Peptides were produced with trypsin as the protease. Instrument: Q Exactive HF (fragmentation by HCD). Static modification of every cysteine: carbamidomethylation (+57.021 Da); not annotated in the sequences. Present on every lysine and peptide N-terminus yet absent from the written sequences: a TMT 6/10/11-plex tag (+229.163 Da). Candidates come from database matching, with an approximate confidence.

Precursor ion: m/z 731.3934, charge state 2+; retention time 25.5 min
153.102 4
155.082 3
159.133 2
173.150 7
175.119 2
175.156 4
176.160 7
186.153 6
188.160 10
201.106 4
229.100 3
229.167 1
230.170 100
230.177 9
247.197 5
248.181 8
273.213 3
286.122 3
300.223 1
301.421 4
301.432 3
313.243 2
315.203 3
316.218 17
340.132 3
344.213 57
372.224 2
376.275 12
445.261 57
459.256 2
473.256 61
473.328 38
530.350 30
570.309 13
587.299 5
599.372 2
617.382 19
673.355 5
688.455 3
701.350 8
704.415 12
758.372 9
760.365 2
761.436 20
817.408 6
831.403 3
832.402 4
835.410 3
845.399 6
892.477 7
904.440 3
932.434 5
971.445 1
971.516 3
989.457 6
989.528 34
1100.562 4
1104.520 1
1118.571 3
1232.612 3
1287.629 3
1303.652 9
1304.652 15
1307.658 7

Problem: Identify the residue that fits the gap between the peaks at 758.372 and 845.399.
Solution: The spacing comes out at 87.027. That corresponds to serine (S), residue mass 87.032.

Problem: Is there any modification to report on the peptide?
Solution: No reportable modification.

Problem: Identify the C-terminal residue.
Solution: That is lysine (K).

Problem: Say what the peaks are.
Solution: 376.275 = y1+ | 473.328 = y2+ | 530.350 = y3+ | 617.382 = y4+ | 704.415 = y5+ | 761.436 = y6+ | 892.477 = y7+ | 989.528 = y8+ | 1118.571 = y9+ | 344.213 = b1+ | 473.256 = b2+ | 570.309 = b3+ | 701.350 = b4+ | 758.372 = b5+ | 845.399 = b6+ | 932.434 = b7+ | 989.457 = b8+ | 599.372 = y4-H2O+ | 971.516 = y8-H2O+ | 1100.562 = y9-H2O+ | 971.445 = b8-H2O+ | 316.218 = a1+ | 445.261 = a2+ | 673.355 = a4+ | 817.408 = a6+ | 904.440 = a7+ | 155.082 = internal GP | 201.106 = internal PM-CO | 229.100 = internal PM | 286.122 = internal PMG | 230.170 = cleaved tag

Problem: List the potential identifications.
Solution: NEPMGSSGPK (0.99)

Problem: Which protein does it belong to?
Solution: Transmembrane protein 132B (Tmem132b, F7BAB2), residues 1011 to 1020.

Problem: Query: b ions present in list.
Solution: b1, b2, b3, b4, b5, b6, b7 and b8.

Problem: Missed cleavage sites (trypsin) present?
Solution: Missed sites: 0.

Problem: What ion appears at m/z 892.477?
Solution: Peak m/z 892.477 -> y7+: the last 7 residues (MGSSGPK), charge 1+.